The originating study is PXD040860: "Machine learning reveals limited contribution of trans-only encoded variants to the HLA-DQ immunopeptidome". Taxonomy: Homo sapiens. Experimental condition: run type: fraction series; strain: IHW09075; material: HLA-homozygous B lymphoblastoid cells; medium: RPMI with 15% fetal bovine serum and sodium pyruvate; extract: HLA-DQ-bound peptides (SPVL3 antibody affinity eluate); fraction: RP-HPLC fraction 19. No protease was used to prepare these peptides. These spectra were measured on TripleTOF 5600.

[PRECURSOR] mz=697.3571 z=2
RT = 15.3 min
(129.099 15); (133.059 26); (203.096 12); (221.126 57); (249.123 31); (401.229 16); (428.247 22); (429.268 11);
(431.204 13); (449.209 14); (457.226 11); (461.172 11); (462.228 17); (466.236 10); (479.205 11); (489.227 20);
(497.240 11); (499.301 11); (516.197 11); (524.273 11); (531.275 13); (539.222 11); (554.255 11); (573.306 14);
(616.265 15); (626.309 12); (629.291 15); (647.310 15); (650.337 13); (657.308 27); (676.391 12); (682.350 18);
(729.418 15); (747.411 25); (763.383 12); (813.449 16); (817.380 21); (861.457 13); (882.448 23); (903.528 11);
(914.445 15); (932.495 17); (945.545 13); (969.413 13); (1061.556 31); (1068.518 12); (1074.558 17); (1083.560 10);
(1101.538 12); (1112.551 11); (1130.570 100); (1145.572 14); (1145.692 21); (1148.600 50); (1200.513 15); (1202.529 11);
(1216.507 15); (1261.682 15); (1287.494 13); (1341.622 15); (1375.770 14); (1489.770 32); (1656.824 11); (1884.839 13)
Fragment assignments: 1130.570 [b(11)-H2O]; 221.126 [a(2)]; 1148.600 [b(11)]; 1061.556 [b(10)]; 249.123 [b(2)]; 133.059 [y(1)]; 747.411 [b(7)]; 817.380 [y(8)]; 1074.558 [y(10)]; 462.228 [y(4)]; 932.495 [b(9)]; 729.418 [b(7)-H2O]; 647.310 [y(6)]; 914.445 [b(9)-H2O]; 1261.682 [b(12)]; 629.291 [y(6)-H2O]; 573.306 [y(11)(2+)]; 1145.572 [y(11)]; 449.209 [b(4)]; 431.204 [b(4)-H2O]; 945.545 [y(9)]; 531.275 [b(10)(2+)]; 861.457 [b(8)]; 676.391 [b(6)]
Likeliest peptide: TFAEKVANAESLN
Probability correct: 99%
Mods: none; Theoretical neutral mass: 1392.6885 Da; Precursor error: +8.0 ppm; Share of listed intensity explained: 50%; Source protein: Transferrin receptor protein 1 (TFRC, P02786); Position in protein: 263-275; Taxon: Homo sapiens